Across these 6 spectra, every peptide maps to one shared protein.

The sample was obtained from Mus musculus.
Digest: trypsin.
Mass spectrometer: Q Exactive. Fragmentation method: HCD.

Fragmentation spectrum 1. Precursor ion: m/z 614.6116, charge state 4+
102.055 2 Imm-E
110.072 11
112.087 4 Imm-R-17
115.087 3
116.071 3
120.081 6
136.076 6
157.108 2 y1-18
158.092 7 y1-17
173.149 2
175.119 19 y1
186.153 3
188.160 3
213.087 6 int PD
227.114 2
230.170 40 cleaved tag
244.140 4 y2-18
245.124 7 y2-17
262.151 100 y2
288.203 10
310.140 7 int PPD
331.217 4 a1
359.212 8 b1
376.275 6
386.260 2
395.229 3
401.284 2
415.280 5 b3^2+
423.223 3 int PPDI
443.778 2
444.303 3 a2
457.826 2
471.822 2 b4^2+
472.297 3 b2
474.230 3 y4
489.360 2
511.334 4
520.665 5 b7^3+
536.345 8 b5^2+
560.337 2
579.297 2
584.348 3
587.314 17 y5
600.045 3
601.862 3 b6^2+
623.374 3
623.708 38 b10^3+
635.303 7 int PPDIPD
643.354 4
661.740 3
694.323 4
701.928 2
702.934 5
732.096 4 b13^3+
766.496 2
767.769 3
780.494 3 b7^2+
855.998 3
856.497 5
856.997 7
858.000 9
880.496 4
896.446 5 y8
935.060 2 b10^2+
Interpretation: [+229.1629]-EIK[+229.1629]LEMK[+229.1629]PPDIPDSR
Match confidence: high, 99%

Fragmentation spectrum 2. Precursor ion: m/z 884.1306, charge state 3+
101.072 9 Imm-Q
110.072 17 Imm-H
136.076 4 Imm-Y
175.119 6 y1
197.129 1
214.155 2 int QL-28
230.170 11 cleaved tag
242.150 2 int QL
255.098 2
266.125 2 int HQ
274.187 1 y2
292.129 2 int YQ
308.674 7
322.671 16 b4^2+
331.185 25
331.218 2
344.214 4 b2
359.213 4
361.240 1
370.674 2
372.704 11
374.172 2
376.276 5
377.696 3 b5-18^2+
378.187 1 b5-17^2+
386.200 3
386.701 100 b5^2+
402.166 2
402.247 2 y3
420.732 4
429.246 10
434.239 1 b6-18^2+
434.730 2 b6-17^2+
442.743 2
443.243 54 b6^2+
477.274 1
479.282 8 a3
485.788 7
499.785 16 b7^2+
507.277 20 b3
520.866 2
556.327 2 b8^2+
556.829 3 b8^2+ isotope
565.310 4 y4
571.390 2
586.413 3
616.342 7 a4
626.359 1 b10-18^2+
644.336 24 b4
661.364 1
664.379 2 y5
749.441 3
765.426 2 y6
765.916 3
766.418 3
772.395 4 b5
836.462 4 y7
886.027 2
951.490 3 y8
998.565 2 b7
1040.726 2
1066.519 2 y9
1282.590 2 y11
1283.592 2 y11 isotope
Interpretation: [+229.1629]-GGYHQLIIASVTDDDATVYQVR
Match confidence: high, 99%

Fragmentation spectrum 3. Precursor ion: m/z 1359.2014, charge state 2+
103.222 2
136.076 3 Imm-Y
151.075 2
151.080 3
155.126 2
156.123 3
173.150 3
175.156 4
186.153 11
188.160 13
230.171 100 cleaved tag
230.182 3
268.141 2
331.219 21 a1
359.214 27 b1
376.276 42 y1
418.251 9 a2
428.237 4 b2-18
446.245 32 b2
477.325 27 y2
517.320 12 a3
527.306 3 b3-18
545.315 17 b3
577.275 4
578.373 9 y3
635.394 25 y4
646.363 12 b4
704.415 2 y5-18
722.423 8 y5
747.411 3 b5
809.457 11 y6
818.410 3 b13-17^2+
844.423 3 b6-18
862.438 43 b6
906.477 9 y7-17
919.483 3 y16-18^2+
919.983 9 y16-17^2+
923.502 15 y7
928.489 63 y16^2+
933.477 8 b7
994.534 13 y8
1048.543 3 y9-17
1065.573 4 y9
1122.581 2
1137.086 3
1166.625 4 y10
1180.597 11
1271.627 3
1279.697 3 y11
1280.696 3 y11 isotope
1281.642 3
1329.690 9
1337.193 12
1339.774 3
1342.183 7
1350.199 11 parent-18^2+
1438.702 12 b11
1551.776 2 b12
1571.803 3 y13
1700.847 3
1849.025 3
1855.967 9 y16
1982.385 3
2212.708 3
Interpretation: [+229.1629]-ESVTTDAGRYEITAANSSGTTK[+229.1629]
Match confidence: high, 99%

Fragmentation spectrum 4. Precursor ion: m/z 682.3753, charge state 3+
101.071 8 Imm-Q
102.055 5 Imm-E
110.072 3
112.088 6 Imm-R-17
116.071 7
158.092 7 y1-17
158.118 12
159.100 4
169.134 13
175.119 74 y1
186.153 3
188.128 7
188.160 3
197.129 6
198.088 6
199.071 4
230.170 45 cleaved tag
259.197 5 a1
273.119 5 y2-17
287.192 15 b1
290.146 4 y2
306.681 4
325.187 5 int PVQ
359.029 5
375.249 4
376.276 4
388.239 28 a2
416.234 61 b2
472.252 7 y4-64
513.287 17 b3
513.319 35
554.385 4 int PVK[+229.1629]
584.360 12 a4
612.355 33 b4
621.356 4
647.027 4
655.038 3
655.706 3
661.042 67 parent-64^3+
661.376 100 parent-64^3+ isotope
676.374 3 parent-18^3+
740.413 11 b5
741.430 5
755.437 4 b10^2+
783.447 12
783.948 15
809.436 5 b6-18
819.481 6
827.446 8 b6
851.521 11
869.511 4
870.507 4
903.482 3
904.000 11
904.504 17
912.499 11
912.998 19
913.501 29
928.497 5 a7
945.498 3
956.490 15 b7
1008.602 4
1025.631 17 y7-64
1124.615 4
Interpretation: [+229.1629]-GEPVQSEPVK[+229.1629]M[+15.9949]VDR
Match confidence: high, 99%

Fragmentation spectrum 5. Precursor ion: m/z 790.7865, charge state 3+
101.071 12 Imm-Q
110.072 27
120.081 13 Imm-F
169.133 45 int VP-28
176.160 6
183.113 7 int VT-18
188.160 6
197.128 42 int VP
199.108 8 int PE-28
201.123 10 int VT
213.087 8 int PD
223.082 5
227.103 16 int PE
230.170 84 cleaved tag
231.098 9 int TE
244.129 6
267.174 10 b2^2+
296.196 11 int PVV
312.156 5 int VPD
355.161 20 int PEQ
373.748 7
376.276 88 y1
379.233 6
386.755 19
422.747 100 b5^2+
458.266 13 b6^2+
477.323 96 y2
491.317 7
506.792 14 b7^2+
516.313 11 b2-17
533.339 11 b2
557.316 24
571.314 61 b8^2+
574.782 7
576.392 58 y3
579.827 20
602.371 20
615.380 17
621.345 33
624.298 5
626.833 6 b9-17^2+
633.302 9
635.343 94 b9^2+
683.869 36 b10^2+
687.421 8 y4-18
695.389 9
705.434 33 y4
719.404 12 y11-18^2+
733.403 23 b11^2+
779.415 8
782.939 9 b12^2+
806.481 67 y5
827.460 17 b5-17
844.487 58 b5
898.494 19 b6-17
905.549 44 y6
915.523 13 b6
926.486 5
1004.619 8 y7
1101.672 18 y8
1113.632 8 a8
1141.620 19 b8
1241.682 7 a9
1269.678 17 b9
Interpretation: [+229.1629]-FRVPDAPEQPVVTEVTK[+229.1629]
Match confidence: high, 99%

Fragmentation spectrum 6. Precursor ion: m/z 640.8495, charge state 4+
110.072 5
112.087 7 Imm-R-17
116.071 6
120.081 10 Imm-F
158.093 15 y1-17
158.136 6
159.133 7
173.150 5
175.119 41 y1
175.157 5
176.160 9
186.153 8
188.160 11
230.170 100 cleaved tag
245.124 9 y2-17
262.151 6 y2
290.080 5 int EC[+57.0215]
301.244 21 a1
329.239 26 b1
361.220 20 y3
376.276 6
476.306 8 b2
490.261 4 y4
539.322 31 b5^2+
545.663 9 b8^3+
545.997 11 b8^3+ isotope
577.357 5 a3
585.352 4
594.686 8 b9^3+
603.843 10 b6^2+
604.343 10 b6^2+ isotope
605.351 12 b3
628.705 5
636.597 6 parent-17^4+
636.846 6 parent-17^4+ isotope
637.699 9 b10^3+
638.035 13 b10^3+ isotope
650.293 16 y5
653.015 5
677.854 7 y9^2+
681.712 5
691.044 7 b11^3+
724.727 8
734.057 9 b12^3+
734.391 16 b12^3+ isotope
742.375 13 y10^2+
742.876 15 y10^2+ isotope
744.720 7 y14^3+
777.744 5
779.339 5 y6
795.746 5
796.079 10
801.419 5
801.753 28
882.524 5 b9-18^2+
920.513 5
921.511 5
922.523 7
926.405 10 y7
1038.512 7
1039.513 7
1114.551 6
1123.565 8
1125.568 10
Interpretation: [+229.1629]-VFEK[+229.1629]DEAK[+229.1629]FEC[+57.0215]EVSR
Match confidence: high, 99%

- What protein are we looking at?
  Titin (Ttn, A2ASS6).